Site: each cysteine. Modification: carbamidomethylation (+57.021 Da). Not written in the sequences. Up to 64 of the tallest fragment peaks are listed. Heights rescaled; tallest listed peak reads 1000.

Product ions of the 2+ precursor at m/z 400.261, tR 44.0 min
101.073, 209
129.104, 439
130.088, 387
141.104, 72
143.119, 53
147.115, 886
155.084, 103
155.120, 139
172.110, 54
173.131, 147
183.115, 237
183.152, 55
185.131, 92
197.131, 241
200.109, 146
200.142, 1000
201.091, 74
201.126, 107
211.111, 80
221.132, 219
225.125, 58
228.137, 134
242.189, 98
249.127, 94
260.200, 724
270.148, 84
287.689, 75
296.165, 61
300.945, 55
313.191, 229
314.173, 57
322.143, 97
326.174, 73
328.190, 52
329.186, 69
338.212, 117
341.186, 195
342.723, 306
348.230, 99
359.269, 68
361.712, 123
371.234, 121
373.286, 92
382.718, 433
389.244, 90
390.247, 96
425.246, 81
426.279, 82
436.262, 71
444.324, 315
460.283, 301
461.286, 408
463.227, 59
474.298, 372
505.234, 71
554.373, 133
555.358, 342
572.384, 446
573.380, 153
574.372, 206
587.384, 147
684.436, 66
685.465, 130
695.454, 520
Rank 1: NLQAILK (confident)
Calculated monoisotopic mass: 798.4963 Da
Matched intensity: 45%
Cleavages seen: 6 of 6
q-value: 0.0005
Protein's organism: Carnobacterium maltaromaticum
Annotated peaks: 147.115 y1 | 260.200 y2 | 373.286 y3 | 444.324 y4 | 572.384 y5 | 685.465 y6 | 228.137 b2 | 129.104 y1-H2O | 130.088 y1-NH3 | 242.189 y2-H2O | 555.358 y5-NH3 | 211.111 b2-NH3 | 200.142 a2 | 313.191 internal LQA | 426.279 internal LQAI | 101.073 imm(Q)
Probable second peptide in the scan: NPLDVIK [z=2] - 359.269 y3 | 474.298 y4 | 587.384 y5 | 684.436 y6

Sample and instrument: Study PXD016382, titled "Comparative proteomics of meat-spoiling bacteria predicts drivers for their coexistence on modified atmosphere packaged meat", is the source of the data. Sample conditions: material: bacterial cells; medium: meat simulation medium; time: exponential growth phase. The enzyme used for digestion was trypsin. Fragmentation was carried out by HCD, with Q Exactive HF-X as the instrument.